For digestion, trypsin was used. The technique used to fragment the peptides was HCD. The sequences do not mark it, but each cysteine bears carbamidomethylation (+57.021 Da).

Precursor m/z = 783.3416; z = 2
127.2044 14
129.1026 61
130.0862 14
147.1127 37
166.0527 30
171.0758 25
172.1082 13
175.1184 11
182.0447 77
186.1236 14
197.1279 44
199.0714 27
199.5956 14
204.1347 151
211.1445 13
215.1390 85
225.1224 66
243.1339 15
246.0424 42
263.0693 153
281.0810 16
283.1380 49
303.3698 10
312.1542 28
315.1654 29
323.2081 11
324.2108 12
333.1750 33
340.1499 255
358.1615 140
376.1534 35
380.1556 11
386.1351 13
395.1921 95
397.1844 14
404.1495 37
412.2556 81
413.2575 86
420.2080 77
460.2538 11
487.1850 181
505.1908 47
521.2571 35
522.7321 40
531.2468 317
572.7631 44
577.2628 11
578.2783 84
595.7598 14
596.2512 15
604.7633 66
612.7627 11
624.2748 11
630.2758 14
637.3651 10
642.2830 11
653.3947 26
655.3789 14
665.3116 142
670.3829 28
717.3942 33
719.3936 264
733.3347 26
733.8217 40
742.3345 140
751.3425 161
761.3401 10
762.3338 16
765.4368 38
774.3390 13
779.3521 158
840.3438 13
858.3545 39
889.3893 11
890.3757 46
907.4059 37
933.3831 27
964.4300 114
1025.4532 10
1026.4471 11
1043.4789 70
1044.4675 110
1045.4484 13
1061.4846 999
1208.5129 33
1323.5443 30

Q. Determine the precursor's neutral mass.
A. 1564.669 Da, i.e. (m/z − 1.00728) × 2.

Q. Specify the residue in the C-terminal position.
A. Lysine, written K.

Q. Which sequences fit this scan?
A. {"ELDM[Oxidation]PGQNSGTSEGK": "99%"}

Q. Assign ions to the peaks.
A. 129.1026 -> y1-H2O; 130.0862 -> y1-NH3; 147.1127 -> y1; 186.1236 -> y2-H2O; 204.1347 -> y2; 215.1390 -> a2; 225.1224 -> b2-H2O; 243.1339 -> b2; 263.0693 -> DM[Oxidation] internal; 283.1380 -> PGQ internal; 315.1654 -> y3-H2O; 333.1750 -> y3; 340.1499 -> b3-H2O; 358.1615 -> b3; 376.1534 -> LDM[Oxidation] internal; 397.1844 -> PGQN internal; 420.2080 -> y4; 487.1850 -> b4-H2O; 505.1908 -> b4; 521.2571 -> y5; 522.7321 -> y11-NH3^2; 531.2468 -> y11^2; 572.7631 -> y12-CH4SO^2; 578.2783 -> y6; 595.7598 -> y12-H2O^2; 596.2512 -> y12-NH3^2; 604.7633 -> y12^2; 665.3116 -> y7; 751.3425 -> parent-CH4SO^2; 761.3401 -> y8-H2O; 762.3338 -> y8-NH3; 774.3390 -> parent-H2O^2; 779.3521 -> y8; 889.3893 -> y9-H2O; 890.3757 -> y9-NH3; 907.4059 -> y9; 964.4300 -> y10; 1043.4789 -> y11-H2O; 1044.4675 -> y11-NH3; 1061.4846 -> y11; 1208.5129 -> y12; 1323.5443 -> y13

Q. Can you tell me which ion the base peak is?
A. Peak at m/z 1061.4846, assigned y11: the last 11 residues (PGQNSGTSEGK), charge 1+.

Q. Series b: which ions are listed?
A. b2, b3 and b4.

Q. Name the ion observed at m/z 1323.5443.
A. For m/z 1323.5443, the assignment is y13: the last 13 residues (DMPGQNSGTSEGK), charge 1+.

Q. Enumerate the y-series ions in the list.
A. y1, y2, y3, y4, y5, y6, y7, y8, y9, y10, y11, y12 and y13.